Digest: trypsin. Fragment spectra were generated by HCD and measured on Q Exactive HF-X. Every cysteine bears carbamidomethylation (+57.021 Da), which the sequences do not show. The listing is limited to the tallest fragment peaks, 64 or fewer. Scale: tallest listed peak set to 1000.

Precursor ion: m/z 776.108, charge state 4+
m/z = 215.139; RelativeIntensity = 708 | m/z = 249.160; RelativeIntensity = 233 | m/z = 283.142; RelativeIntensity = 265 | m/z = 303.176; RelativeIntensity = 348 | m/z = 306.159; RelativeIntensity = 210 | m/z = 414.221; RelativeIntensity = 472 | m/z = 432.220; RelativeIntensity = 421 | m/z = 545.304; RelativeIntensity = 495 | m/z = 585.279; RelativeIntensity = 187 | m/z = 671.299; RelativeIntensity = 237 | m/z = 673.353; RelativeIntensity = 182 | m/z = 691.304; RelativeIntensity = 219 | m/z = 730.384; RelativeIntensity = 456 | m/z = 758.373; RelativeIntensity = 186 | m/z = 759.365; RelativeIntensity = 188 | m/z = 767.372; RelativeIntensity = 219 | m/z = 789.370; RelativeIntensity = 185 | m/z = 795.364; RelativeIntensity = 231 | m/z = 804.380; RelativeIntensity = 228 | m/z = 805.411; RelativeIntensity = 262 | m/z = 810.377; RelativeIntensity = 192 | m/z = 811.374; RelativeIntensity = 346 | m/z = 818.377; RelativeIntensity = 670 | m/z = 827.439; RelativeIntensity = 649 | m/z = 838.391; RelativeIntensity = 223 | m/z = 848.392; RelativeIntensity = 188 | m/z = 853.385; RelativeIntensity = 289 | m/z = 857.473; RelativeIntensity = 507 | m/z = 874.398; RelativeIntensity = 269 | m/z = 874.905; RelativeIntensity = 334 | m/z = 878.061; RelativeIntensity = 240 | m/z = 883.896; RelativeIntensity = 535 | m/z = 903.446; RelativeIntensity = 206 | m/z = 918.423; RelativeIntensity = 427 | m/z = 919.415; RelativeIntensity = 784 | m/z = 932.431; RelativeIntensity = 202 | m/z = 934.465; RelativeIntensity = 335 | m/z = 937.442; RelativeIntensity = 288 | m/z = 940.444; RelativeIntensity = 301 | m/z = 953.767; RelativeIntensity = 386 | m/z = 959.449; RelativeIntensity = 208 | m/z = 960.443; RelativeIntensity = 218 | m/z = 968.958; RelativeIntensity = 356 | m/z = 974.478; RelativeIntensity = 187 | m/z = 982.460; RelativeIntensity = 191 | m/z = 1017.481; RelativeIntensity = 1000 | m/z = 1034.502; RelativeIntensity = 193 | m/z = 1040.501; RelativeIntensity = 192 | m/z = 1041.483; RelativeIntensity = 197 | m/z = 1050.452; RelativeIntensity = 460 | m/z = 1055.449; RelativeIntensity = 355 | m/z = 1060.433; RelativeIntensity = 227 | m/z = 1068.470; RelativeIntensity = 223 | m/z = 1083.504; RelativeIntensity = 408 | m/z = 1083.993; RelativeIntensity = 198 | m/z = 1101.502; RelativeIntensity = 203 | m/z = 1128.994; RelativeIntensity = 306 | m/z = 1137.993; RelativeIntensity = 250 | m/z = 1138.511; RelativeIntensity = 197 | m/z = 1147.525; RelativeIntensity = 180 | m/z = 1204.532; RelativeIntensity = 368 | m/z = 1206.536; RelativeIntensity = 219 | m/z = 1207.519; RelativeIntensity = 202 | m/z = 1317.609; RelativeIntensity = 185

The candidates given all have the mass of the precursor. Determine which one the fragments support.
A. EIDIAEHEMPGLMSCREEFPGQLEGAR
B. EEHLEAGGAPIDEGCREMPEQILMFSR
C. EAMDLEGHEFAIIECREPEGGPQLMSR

Answer: A
In terms of matched b and y ions, the counts are 17 for A, 1 for B and 2 for C.

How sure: confident, 99%
Explained peaks: y3 (303.18); y4 (432.22); y5 (545.30); y6 (673.35); y7 (730.38); y8 (827.44); y8++ (414.22); y14++ (818.38); y15++ (883.90); y16++ (940.44); y17++ (968.96); y18++ (1017.48); y20++ (1147.53); y25+++ (953.77); b8 (937.44); b9 (1068.47); b19++ (1137.99); y15-H2O++ (874.91); y17-NH3++ (960.44); y20-H2O++ (1138.51); y21-NH3++ (1207.52); b8-H2O (919.42); b9-H2O (1050.45); b11-H2O (1204.53); b12-H2O (1317.61); b18-H2O++ (1055.45); b19-H2O++ (1128.99); b21-NH3++ (1206.54); a2 (215.14); internal PGQ (283.14)